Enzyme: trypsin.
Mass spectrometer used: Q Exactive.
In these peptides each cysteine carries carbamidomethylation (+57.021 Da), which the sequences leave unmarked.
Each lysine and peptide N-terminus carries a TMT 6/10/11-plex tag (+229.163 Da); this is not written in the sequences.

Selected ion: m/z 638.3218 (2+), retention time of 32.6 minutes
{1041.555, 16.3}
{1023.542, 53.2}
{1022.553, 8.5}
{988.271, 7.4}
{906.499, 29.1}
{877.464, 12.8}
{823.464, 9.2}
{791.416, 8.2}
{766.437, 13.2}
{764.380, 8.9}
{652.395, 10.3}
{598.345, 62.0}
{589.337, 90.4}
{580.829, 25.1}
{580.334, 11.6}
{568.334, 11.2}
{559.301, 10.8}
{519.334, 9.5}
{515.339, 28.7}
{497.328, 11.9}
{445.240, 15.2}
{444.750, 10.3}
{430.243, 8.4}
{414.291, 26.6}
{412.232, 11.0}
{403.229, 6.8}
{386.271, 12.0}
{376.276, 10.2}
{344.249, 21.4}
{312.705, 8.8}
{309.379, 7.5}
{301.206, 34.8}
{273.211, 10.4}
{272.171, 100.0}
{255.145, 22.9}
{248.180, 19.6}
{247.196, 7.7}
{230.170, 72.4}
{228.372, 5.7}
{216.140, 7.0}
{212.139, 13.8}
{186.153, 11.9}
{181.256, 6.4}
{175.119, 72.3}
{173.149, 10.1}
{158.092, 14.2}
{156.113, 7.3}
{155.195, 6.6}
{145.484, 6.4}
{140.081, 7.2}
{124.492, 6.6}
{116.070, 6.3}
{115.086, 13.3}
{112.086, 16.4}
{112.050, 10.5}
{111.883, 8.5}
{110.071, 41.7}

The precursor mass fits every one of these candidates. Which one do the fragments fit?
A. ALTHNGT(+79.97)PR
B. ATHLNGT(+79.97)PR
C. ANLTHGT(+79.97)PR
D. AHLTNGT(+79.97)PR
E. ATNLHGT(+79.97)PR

A (ALTHNGT(+79.97)PR).

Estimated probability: 99%
Peaks accounted for:
- 175.12: y1 +R
- 272.17: y2 +P
- 301.21: b1 +A
- 414.29: b2 +L
- 515.34: b3 +T
- 652.40: b4 +H
- 766.44: b5 +N
- 823.46: b6 +G
- 412.23: b6++
- 158.09: y1-NH3
- 255.15: y2-NH3
- 764.38: y7-H3PO4
- 877.46: y8-H3PO4
- 497.33: b3-H2O
- 403.23: b6-H2O++
- 906.50: b7-H3PO4
- 273.21: a1
- 589.34: p-H3PO4++
- 110.07: imm. H
- 112.09: imm. R-NH3
- 230.17: cleaved tag